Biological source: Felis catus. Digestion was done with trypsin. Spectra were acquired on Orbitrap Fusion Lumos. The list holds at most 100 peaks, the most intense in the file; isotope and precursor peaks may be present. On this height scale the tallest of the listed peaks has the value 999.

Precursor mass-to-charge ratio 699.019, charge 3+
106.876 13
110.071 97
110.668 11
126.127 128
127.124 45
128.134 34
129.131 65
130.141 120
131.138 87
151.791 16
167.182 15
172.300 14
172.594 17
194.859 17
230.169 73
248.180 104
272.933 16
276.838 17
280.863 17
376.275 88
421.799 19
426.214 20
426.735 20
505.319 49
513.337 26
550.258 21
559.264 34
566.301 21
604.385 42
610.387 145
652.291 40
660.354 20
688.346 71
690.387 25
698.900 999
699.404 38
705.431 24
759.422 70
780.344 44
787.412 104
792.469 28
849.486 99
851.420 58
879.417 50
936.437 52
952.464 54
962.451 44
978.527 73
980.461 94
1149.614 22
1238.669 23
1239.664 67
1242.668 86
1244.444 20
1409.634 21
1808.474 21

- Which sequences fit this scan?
  SRFTC[Carbamidomethyl]QVTHEGSTVEK[TMT6plex] - 0.99

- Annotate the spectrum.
  110.071 -> imm H | 126.127 -> reporter ion | 127.124 -> reporter ion | 128.134 -> reporter ion | 129.131 -> reporter ion | 130.141 -> reporter ion | 131.138 -> reporter ion | 230.169 -> tag ion | 376.275 -> y1 | 505.319 -> y2 | 550.258 -> b9-H2O(2+) | 559.264 -> b9(2+) | 604.385 -> y3 | 652.291 -> b5 | 705.431 -> y4 | 780.344 -> b6 | 792.469 -> y5 | 849.486 -> y6 | 851.420 -> a7 | 879.417 -> b7 | 952.464 -> a8 | 962.451 -> b8-H2O | 978.527 -> y7 | 980.461 -> b8

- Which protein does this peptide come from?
  Ig-like domain-containing protein (A0ABI7XR57), residues 83 to 98 (other genes whose proteins hold it: 11).

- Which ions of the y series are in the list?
  y1, y2, y3, y4, y5, y6 and y7.

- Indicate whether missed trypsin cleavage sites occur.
  The sequence shows 1: after R2.

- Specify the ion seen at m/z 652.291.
  That peak, m/z 652.291, is b5: the first 5 residues (SRFTC), charge 1+.